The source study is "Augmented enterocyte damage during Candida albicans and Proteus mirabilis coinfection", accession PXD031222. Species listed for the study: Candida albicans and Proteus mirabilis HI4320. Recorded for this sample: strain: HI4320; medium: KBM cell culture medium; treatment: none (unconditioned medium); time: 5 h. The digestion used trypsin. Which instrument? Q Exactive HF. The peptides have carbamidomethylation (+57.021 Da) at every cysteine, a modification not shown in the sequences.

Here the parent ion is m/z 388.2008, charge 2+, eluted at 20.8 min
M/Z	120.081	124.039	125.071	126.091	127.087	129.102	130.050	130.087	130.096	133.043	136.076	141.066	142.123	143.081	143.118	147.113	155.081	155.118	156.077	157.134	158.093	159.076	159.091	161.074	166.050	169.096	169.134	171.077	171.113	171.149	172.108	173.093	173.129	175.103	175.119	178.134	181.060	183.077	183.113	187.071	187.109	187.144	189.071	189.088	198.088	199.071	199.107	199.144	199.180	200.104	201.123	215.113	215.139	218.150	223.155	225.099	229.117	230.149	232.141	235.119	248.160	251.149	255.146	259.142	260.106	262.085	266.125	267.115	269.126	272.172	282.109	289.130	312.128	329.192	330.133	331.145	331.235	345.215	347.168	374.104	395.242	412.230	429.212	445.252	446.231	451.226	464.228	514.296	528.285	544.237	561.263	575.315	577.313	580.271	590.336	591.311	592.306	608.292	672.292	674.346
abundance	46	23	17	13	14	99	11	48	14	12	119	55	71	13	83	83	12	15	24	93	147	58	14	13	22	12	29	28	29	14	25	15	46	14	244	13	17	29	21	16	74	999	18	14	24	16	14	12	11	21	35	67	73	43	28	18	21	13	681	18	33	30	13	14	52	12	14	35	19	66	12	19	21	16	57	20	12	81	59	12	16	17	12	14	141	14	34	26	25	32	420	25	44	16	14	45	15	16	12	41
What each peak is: 187.144 a2 | 232.141 y2 | 561.263 y5 | 175.119 y1 | 158.093 y1-NH3 | 446.231 y4 | 215.139 b2 | 215.113 y2-NH3 | 347.168 y3 | 674.346 y6 | 201.123 int. LD-CO | 544.237 y5-NH3 | 229.117 int. LD | 429.212 y4-NH3
Best match: TLDVDGR, 0.99
Formula: C31H54N10O13
Intensity explained: 55%
Bonds covered: 6 of 6
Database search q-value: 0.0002
Taxon: Proteus mirabilis
Observed mass: 774.387 Da